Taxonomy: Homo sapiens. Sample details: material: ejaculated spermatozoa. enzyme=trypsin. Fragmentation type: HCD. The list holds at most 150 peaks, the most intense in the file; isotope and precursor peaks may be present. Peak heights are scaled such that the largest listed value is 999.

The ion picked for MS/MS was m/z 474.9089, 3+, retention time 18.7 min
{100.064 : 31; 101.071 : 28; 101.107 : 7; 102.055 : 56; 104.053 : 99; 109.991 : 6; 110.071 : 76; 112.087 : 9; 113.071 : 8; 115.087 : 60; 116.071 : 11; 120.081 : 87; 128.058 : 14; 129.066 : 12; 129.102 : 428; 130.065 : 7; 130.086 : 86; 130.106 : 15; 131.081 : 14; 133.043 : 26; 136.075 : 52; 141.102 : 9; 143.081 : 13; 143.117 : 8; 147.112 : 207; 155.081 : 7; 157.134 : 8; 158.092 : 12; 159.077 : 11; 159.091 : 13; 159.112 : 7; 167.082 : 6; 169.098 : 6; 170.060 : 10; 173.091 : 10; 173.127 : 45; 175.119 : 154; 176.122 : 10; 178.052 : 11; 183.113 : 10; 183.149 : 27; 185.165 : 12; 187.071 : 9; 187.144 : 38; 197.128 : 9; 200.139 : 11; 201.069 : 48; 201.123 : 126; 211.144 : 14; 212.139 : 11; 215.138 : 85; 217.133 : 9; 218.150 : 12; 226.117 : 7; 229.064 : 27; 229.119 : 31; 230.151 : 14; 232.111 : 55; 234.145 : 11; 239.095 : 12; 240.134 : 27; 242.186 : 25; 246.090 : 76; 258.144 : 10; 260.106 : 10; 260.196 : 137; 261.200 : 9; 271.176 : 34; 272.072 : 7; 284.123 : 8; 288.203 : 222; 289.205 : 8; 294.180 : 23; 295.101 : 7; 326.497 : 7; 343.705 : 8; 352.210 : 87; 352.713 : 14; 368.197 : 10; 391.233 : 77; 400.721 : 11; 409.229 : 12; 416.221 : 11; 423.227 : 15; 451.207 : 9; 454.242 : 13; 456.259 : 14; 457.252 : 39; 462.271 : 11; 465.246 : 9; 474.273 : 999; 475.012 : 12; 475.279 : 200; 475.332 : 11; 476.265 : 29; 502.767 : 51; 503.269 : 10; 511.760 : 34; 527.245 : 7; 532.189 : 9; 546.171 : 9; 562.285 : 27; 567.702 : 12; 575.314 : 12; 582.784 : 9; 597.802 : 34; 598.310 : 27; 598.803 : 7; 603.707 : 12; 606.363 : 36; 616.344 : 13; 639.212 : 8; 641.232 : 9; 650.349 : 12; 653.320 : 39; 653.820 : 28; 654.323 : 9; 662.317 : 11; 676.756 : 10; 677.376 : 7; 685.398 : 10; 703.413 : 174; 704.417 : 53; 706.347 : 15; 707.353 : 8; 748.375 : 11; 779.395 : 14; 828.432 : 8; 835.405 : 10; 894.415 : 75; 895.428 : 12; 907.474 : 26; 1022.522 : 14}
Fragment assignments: y1 (147.112), y2 (294.180), y3 (391.233), y4 (462.271), y6 (650.349), y7 (779.395), y8 (894.415), y9 (1022.522), y9^2+ (511.760), y10^2+ (562.285), y11^2+ (597.802), y12^2+ (662.317), b2 (229.119), y1-H2O (129.102), y1-NH3 (130.086), y12-H2O^2+ (653.320), a2 (201.123), immonium K (101.107), immonium E (102.055), immonium F (120.081), y1-H2O 13C (130.106), y12-H2O^2+ 13C (653.820), y12-H2O^2+ 13C2 (654.323)
Peptide: VEATKN[+0.9840]ETSAPFK
Match confidence: secure
Also possible: -
PTMs: deamidation on N6
Monoisotopic mass: 1421.7038 Da
Mass error: +0.7 ppm
Intensity explained: 27%
Bonds covered: 11 of 12
Precursor neutral mass: 1421.705 Da
Order taken from the database: T8-S9